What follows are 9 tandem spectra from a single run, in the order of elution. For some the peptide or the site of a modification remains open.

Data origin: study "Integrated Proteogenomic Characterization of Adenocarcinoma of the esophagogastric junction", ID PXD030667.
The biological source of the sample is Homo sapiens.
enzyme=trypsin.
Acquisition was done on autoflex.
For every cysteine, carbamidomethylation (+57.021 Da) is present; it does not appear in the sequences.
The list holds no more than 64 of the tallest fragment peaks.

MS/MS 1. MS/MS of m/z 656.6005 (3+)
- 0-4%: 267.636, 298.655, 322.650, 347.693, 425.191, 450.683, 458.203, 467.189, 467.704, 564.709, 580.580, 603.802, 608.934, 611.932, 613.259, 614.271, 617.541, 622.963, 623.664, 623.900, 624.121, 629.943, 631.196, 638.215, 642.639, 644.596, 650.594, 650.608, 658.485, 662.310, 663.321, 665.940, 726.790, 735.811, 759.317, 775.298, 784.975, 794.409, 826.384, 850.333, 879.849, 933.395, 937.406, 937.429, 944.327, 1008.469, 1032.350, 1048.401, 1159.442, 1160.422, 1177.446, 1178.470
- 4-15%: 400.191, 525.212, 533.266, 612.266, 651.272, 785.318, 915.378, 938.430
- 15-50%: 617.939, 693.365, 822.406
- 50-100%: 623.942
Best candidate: RENPPVEDSS(+79.97)DEDDKR
Match confidence: 85%
Next best: RENPPVEDS(+79.97)SDEDDKR (15%)
Modifications: phosphorylation on S10
Protein match: Dolichyl-diphosphooligosaccharide--protein glycosyltransferase subunit STT3B (STT3B, Q8TCJ2)
Position in protein: 490-505
Taxon: Homo sapiens
Peak annotations (top candidate):
- 322.650: y5-18^2+
- 400.191: b3
- 467.189: y8-98^2+
- 533.266: y4
- 623.942: p-98^3+
- 638.215: y10^2+
- 650.594: p-18^3+
- 662.310: y5
- 693.365: b6
- 726.790: b13-98^2+
- 735.811: y13-98^2+
- 759.317: y6-18
- 794.409: a7
- 822.406: b7
- 933.395: y8-98
- 937.429: b8
- 944.327: y7
- 1048.401: y9-98
- 1177.446: y10-98

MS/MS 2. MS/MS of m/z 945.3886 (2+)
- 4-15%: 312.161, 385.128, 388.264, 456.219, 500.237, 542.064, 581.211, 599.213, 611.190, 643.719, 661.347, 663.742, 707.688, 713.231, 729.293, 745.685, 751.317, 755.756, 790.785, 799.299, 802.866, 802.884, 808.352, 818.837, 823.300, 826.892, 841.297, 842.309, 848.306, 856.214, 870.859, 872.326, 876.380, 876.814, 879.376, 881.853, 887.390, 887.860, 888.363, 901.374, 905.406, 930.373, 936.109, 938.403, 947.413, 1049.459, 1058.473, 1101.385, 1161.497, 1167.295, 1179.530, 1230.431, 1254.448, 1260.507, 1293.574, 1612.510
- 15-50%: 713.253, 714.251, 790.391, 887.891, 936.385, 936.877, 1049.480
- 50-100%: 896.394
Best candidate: KNS(+79.97)STDQGSDEEGSLQK
Match confidence: 50%
Next best: KNSS(+79.97)TDQGSDEEGSLQK (25%); KNSST(+79.97)DQGSDEEGSLQK (20%)
Protein match: General transcription factor 3C polypeptide 1 (GTF3C1, Q12789)
Position in protein: 1060-1076
Taxon: Homo sapiens
Peak annotations (top candidate):
- 312.161: b3-98
- 500.237: b5-98
- 661.347: y6
- 713.253: b6
- 790.391: y7
- 799.299: b15-18^2+
- 823.300: b7-18
- 841.297: b7
- 872.326: b16^2+
- 887.390: b9-98
- 896.394: p-98^2+
- 905.406: y8
- 936.385: p-18^2+
- 936.877: p-17^2+
- 1049.480: y10
- 1260.507: b12-98

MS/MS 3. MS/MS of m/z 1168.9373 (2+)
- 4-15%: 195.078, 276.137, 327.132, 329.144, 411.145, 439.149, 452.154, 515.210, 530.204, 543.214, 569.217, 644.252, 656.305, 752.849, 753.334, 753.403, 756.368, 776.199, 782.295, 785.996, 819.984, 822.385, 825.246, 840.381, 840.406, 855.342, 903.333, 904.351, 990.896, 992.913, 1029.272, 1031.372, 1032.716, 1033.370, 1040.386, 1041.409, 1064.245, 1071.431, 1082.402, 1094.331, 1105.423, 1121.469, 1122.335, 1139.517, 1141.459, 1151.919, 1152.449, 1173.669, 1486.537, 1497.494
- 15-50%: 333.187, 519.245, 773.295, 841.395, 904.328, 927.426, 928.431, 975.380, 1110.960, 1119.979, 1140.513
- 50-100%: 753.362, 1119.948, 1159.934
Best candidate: EEEAAGGEEES(+79.97)PDSSPHGEASR
Match confidence: 99%
Next best: none close
Modifications: phosphorylation on S11
Protein match: Chloride intracellular channel protein 6 (CLIC6, Q96NY7)
Position in protein: 383-404
Taxon: Homo sapiens
Peak annotations:
- 329.144: internal EAAG
- 333.187: y3
- 519.245: y5
- 530.204: b5
- 569.217: b6-18
- 644.252: b7
- 656.305: y6
- 753.362: y7
- 773.295: b8
- 822.385: y8-18
- 840.406: y8
- 855.342: y17-98^2+
- 904.351: y17^2+
- 927.426: y9
- 928.431: y9 iso1
- 975.380: y19^2+
- 990.896: y20-98^2+
- 1031.372: b10
- 1119.948: p-98^2+
- 1139.517: y11
- 1159.934: p-18^2+
- 1486.537: b15-98
- 1497.494: b14

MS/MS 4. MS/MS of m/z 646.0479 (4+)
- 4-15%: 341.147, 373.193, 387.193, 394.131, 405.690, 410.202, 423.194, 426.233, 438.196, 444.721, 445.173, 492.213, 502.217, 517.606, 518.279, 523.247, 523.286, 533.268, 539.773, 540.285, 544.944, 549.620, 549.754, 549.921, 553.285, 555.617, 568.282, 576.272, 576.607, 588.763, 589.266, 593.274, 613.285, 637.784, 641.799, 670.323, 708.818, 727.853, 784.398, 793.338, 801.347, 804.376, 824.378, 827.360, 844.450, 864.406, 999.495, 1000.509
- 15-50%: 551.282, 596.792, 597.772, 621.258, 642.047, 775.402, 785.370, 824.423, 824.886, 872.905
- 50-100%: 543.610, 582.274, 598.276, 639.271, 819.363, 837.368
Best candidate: HSPTSEPTPPGDALPPVSS(+79.97)PHTHR
Match confidence: 65%
Next best: HSPTSEPTPPGDALPPVS(+79.97)SPHTHR (15%); HSPTSEPTPPGDALPPVSSPHT(+79.97)HR (10%)
Protein match: Epidermal growth factor receptor kinase substrate 8-like protein 2 (EPS8L2, Q9H6S3)
Position in protein: 462-485
Taxon: Homo sapiens
Peak annotations (top candidate):
- 423.194: b4
- 438.196: internal PPGDA
- 492.213: b5-18
- 549.921: y15^3+
- 551.282: internal PPGDAL
- 582.274: y16^3+
- 588.763: y10-18^2+
- 589.266: y10-17^2+
- 597.772: y10^2+
- 621.258: b6-18
- 637.784: b13^2+
- 639.271: b6
- 641.799: p-17^4+
- 642.047: p-17^4+ iso1
- 775.402: y15-98^2+
- 819.363: b8-18
- 824.378: y15^2+
- 824.886: y15^2+ iso1
- 837.368: b8
- 864.406: y16-17^2+
- 872.905: y16^2+
- 999.495: y9-98

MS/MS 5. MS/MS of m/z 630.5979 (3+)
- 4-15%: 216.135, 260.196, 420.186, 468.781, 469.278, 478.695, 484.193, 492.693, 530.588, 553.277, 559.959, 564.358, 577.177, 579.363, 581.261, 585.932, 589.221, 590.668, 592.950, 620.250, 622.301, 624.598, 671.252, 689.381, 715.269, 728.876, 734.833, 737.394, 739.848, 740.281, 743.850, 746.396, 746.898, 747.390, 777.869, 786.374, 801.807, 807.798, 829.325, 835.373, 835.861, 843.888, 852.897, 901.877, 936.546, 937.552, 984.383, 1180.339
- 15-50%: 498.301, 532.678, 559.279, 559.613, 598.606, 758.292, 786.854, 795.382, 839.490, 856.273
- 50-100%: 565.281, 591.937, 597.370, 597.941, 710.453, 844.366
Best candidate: SDDSKSS(+79.97)S(+79.97)PELVTHLK
Match confidence: 75%
Next best: SDDSKS(+79.97)SS(+79.97)PELVTHLK (10%); SDDSKS(+79.97)S(+79.97)SPELVTHLK (5%)
Protein match: Rho GTPase-activating protein 1 (ARHGAP1, Q07960)
Position in protein: 44-59
Taxon: Homo sapiens
Peak annotations (top candidate):
- 216.135: internal SK
- 260.196: y2
- 468.781: y8^2+
- 498.301: y4
- 579.363: y5-18
- 590.668: b10^2+
- 597.370: y5
- 597.941: p-98^3+
- 620.250: b6
- 624.598: p-18^3+
- 710.453: y6
- 786.854: y13^2+
- 795.382: y14-98^2+
- 835.861: y14-17^2+
- 839.490: y7
- 844.366: y14^2+
- 852.897: y15-98^2+
- 856.273: b8-98
- 901.877: y15^2+
- 936.546: y8
- 1180.339: b10

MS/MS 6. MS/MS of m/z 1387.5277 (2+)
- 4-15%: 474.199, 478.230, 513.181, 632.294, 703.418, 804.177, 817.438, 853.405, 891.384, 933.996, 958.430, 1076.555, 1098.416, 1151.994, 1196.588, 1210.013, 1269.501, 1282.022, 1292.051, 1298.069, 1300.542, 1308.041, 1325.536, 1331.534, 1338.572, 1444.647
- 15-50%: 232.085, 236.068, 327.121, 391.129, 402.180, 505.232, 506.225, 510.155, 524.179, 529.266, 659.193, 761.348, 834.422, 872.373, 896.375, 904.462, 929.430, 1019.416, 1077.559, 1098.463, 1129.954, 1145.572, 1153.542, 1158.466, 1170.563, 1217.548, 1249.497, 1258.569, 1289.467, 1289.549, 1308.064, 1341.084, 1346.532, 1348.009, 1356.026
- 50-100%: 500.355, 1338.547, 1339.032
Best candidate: M(+15.99)ENLKEEEDDDS(+79.97)S(+79.97)TASDSDVLIR
Match confidence: 85%
Next best: other (15%)
Modifications: oxidation on M1, phosphorylation on S12 and phosphorylation on S13
Protein match: Transmembrane protein 104 (TMEM104, Q8NE00)
Position in protein: 79-101
Taxon: Homo sapiens
Peak annotations:
- 391.129: b3
- 500.355: y4
- 761.348: b6
- 817.438: y7
- 872.373: b7-18
- 904.462: y8
- 1019.416: b8
- 1076.555: y10
- 1145.572: y11-98
- 1249.497: b10
- 1338.547: p-98^2+

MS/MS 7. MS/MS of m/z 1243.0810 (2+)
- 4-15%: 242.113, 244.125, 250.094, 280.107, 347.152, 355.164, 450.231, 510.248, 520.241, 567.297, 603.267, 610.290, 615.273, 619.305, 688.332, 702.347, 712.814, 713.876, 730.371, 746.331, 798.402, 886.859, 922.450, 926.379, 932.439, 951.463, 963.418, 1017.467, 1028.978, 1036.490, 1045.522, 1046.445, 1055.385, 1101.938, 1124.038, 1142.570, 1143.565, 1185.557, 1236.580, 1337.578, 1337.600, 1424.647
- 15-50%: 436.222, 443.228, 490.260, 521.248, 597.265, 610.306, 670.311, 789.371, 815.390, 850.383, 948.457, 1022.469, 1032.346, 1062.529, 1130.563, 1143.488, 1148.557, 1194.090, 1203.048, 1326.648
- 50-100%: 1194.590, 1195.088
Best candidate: IPMTPTSSFVSPPPPTAS(+79.97)PHSNR
Match confidence: 85%
Next best: other (15%)
Modifications: phosphorylation on S18
Protein match: Interferon regulatory factor 2-binding protein 2 (IRF2BP2, Q7Z5L9)
Position in protein: 389-411
Taxon: Homo sapiens
Peak annotations:
- 443.228: b4
- 490.260: internal PPPPT
- 520.241: internal PTSSF
- 610.306: y5
- 615.273: internal PMTPTS
- 619.305: internal PTSSFV
- 712.814: y13^2+
- 815.390: b8
- 948.457: y9-98
- 1045.522: y10-98
- 1046.445: y9
- 1130.563: b11-18
- 1142.570: y11-98
- 1143.488: y10
- 1143.565: y11-98 iso1
- 1148.557: b11
- 1194.090: p-98^2+
- 1194.590: p-98^2+ iso1
- 1195.088: p-98^2+ iso2
- 1326.648: y13-98
- 1337.600: y12
- 1424.647: y13

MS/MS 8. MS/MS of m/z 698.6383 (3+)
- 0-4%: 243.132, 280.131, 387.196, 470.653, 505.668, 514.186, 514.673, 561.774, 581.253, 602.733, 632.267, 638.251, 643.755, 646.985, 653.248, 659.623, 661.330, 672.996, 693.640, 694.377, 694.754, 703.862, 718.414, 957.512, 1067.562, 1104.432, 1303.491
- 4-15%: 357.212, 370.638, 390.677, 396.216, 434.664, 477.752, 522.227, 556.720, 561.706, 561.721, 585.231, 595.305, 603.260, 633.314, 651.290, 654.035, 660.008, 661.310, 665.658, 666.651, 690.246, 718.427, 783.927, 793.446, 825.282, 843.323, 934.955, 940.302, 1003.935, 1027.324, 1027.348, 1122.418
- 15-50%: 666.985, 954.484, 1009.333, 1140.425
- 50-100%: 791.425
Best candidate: SDRGS(+79.97)GQGDSLYPVGYLDK
Match confidence: 70%
Next best: S(+79.97)DRGSGQGDSLYPVGYLDK (20%)
Protein match: ER membrane protein complex subunit 4 (EMC4, Q5J8M3)
Position in protein: 32-50
Taxon: Homo sapiens
Peak annotations (top candidate):
- 357.212: y3-18
- 396.216: y7^2+
- 470.653: b9^2+
- 477.752: y8^2+
- 505.668: b10-17^2+
- 514.186: b10^2+
- 561.721: b11-18^2+
- 595.305: y5
- 603.260: b12-98^2+
- 694.377: y6
- 791.425: y7
- 825.282: b8
- 940.302: b9
- 954.484: y8
- 1003.935: y18^2+
- 1009.333: b10-18
- 1027.348: b10
- 1067.562: y9
- 1122.418: b11-18
- 1140.425: b11
- 1303.491: b12

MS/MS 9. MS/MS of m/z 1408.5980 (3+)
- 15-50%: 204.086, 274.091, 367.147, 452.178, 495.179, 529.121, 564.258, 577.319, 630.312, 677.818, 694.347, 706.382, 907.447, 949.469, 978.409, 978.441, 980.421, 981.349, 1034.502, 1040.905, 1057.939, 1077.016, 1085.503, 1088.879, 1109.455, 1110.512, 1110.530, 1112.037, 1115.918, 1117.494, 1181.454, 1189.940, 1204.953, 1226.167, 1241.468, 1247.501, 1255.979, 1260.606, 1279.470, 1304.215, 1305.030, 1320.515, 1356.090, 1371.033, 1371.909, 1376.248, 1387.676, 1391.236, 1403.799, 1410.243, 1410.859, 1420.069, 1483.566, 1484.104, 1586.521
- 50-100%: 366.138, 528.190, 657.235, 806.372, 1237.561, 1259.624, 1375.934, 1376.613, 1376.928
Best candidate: YGTELNQGDMKPPS(+79.97)YDSDEGNETEVQPQQNSQLMWK
Match confidence: 25%
Next best: YGTELNQGDMKPPSYDS(+79.97)DEGNETEVQPQQNSQLMWK (25%); YGTELNQGDMKPPSY(+79.97)DSDEGNETEVQPQQNSQLMWK (20%); YGTELNQGDMKPPSYDSDEGNET(+79.97)EVQPQQNSQLMWK (20%)
Protein match: Striatin (STRN, O43815)
Position in protein: 121-156
Taxon: Homo sapiens
Peak annotations (top candidate):
- 564.258: b5
- 577.319: y4
- 630.312: y10^2+
- 694.347: y11^2+
- 806.372: b7
- 978.409: b9
- 1034.502: y8
- 1109.455: b10
- 1181.454: b21-17^2+
- 1189.940: b21^2+
- 1237.561: b11
- 1259.624: y10
- 1305.030: b23^2+
- 1320.515: b24-98^2+
- 1375.934: p-98^3+
- 1387.676: y11